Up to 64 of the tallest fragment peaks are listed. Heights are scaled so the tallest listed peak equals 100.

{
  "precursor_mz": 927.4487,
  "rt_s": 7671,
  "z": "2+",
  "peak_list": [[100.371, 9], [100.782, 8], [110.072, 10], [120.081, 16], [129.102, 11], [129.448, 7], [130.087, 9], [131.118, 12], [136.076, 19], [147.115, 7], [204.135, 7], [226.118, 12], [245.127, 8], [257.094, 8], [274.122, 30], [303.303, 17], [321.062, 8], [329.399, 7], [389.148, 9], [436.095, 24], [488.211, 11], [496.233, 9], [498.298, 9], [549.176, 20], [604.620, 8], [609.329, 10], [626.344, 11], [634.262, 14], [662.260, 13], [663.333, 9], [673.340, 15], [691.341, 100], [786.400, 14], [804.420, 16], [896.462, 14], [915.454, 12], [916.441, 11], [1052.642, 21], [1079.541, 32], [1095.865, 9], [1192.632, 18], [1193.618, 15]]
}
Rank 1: LC[+57.0215]C[+57.0215]DLLFQLPQFDGK (99%)
Chemical formula: C83H128N20O24S2; Calculated monoisotopic mass: 1852.8852 Da; Error: -1.3 ppm; Matched intensity: 62%; Cleavages seen: 8 of 14; Order not fixed by the main ion series: L1-C2, C3-D4, F7-Q8, P10-D13
Peak assignments:
mz,ion
147.115,y1
204.135,y2
691.341,y6
804.420,y7
1079.541,y9
1192.632,y10
274.122,b2
549.176,b4
662.260,b5
129.102,y1-H2O
130.087,y1-NH3
673.340,y6-H2O
786.400,y7-H2O
915.454,y8-NH3
634.262,a5
226.118,PQ internal
389.148,C[+57.0215]DL internal
436.095,C[+57.0215]C[+57.0215]D internal
488.211,PQFD internal
120.081,immonium F

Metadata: Protease for the digest: trypsin. Fragmentation was carried out by HCD.